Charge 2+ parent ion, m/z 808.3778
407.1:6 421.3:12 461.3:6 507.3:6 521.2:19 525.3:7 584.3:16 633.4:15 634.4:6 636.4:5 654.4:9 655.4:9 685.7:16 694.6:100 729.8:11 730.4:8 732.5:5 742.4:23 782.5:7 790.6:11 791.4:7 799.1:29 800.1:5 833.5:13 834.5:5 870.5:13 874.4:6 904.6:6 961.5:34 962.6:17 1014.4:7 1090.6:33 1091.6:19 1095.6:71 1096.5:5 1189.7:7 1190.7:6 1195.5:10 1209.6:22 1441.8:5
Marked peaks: 407.1 is b_3; 421.3 is y_3; 521.2 is b_4; 584.3 is y_4; 655.4 is y_5; 742.4 is y_6; 870.5 is y_7; 874.4 is b_7; 961.5 is b_8; 962.6 is b_8 isotope; 1014.4 is b_9-H2O; 1095.6 is y_9; 1096.5 is y_9 isotope; 1195.5 is b_10; 1209.6 is y_10; 1441.8 is b_12
Proposed peptide: (cam)-YGENPQQSAYFVR (leaning, 70%)
Precursor neutral mass: 1614.741 Da

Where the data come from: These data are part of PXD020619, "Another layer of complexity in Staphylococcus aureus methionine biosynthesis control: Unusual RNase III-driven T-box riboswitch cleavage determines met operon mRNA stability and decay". The sample was taken from Staphylococcus aureus subsp. aureus str. Newman. Sample details: strain: Newman; material: cells; medium: chemically defined medium without methionine; treatment: methionine addition after methionine deprivation; dose: 10 mM methionine; time: 60 min after methionine addition; method: Orbitrap Elite, label-free. The sample was digested using trypsin. The technique used to fragment the peptides was CID. MS2 resolution: low (0.5 m/z tolerance).